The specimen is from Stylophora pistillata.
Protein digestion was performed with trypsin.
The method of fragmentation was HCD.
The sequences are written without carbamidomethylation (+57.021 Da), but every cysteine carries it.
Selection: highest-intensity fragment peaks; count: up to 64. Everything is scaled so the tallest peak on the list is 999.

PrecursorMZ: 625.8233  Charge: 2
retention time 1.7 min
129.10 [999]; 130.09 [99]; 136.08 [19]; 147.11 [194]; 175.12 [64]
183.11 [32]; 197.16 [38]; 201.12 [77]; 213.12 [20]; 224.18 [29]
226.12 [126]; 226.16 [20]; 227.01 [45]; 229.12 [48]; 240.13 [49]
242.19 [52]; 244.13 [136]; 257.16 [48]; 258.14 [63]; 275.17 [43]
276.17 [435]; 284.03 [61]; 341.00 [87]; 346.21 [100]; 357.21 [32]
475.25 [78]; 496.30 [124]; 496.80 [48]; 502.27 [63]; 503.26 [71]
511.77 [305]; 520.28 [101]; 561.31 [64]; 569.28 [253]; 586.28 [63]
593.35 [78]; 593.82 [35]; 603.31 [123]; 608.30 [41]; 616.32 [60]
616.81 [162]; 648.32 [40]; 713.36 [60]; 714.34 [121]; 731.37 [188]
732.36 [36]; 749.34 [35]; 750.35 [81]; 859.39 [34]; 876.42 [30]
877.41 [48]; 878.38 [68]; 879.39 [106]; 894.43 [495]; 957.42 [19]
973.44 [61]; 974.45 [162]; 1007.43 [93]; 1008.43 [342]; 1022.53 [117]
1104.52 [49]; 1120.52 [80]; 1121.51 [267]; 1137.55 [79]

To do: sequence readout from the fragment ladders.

Since the precursor at m/z 625.8233 has charge 2+, its neutral mass is 1249.632 Da.

y series, C-terminal residue first, counted from water plus a proton (19.018):
y1 147.11: +128.09 = K
y2 275.17: +128.06 = Q
y3 346.21: +71.04 = A
y4 475.25: +129.04 = E
y5 603.31: +128.06 = Q
y6 731.37: +128.06 = Q
y7 894.43: +163.06 = Y
y8 1022.53: +128.10 = K
y9 1137.55: +115.02 = D
Delta (MH+ - last y): 113.09 = L/I

b series | from N-terminus | start H+ (1.007):
b2 229.12: +228.11 = a gap that fits D + L/I, or E + V, or M + P (order open)
b3 357.21: +128.09 = K
b4 520.28: +163.07 = Y
b 1104.52: +584.24 = an open gap
Step from the last b ion to MH+ less water: 128.11 = K

Peptide: IDKYQQEAQK | calculated mass: 1249.630 Da. The masses do not tell L from I, so that choice is not read from the ladders.

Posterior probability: 99%
Identified fragments: 129.10 y1-H2O; 894.43 y7; 511.77 y8(2+); 569.28 y9(2+); 147.11 y1; 731.37 y6; 616.81 precursor-H2O(2+); 244.13 internal-DK; 603.31 y5; 714.34 y6-NH3; 1022.53 y8; 520.28 b4; 346.21 y3; 130.09 y1-NH3; 1120.52 y9-NH3; 1137.55 y9; 475.25 y4; 201.12 a2; 503.26 b4-NH3; 586.28 y5-NH3; 502.27 b4-H2O; 258.14 y2-NH3; 713.36 y6-H2O; 1104.52 b9; 257.16 y2-H2O; 877.41 y7-NH3; 229.12 b2; 275.17 y2; 357.21 b3; 876.42 y7-H2O; 136.08 imm. Y